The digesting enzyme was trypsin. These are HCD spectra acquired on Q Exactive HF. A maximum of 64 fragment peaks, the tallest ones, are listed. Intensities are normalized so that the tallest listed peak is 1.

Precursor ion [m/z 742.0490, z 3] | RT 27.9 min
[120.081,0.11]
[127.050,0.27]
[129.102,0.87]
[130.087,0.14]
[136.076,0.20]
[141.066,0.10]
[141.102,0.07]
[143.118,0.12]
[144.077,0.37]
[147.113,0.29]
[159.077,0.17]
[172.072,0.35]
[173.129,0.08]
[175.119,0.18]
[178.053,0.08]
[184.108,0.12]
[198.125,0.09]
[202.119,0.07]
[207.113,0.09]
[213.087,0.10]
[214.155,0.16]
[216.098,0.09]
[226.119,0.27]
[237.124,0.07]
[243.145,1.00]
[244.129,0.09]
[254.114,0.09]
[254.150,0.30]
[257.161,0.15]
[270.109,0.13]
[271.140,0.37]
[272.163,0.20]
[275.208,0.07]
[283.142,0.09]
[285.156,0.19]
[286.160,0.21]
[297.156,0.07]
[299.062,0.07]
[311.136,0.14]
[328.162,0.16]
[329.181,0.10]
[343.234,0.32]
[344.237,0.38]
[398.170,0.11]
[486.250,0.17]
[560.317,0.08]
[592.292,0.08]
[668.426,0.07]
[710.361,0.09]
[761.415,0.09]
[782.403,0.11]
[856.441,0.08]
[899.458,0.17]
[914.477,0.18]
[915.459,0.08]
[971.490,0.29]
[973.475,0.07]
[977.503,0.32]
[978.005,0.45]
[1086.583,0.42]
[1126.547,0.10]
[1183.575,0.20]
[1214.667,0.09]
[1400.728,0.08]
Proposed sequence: (cam)-NVGVSFYADKPEVTQEQKK (70%)
Measured neutral mass: 2223.125 Da
Matched peaks:
y1: 147.113
y2: 275.208
y6: 761.415
y9: 1086.583
y10: 1214.667
y12: 1400.728
y13++: 782.403
y15++: 899.458
y17++: 977.503
b1: 172.072
b2: 271.140
b3: 328.162
y1-H2O: 129.102
y1-NH3: 130.087
b2-NH3: 254.114
b3-NH3: 311.136
a1: 144.077
a2: 243.145
GVS-H2O internal: 226.119
GVS internal: 244.129
VTQ internal: 329.181
SFY internal: 398.170
imm. F: 120.081
imm. Y: 136.076
y17++ isotope: 978.005